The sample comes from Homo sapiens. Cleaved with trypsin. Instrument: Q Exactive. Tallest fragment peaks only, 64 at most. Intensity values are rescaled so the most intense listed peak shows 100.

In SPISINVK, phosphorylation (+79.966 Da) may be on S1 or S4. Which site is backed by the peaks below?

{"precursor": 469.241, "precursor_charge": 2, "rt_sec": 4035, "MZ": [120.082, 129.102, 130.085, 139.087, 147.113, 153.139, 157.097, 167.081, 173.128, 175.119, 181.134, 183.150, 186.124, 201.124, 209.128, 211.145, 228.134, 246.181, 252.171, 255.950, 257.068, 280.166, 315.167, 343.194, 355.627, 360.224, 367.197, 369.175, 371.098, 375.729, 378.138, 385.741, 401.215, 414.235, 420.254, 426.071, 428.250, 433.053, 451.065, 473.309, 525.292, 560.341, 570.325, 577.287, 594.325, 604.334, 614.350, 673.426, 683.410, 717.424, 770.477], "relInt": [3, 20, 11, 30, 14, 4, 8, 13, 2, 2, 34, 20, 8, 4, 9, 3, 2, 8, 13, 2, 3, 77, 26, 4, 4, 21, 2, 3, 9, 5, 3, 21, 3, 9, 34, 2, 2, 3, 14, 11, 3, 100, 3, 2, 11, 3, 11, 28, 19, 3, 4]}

On the basis of y7^2 at 385.741, y5 at 560.341 and y6 at 673.426, the site that fits is S1, not S4. Site assignment: S1 (S(ph)PISINVK).

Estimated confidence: 99%
Identified fragments: y1-H2O (129.102) | y1-NH3 (130.085) | y1 (147.113) | b2-H3PO4 (167.081) | internal-IS-CO (173.128) | internal-PI-CO (183.150) | internal-IS (201.124) | internal-PI (211.145) | internal-IN (228.134) | y2 (246.181) | b3-H3PO4 (280.166) | internal-SIN (315.167) | y3-NH3 (343.194) | y3 (360.224) | b4-H3PO4 (367.197) | y7^2 (385.741) | internal-SINV (414.235) | precursor-H3PO4^2 (420.254) | internal-ISIN (428.250) | y4 (473.309) | y5 (560.341) | b6-H3PO4 (594.325) | y6 (673.426) | y7 (770.477)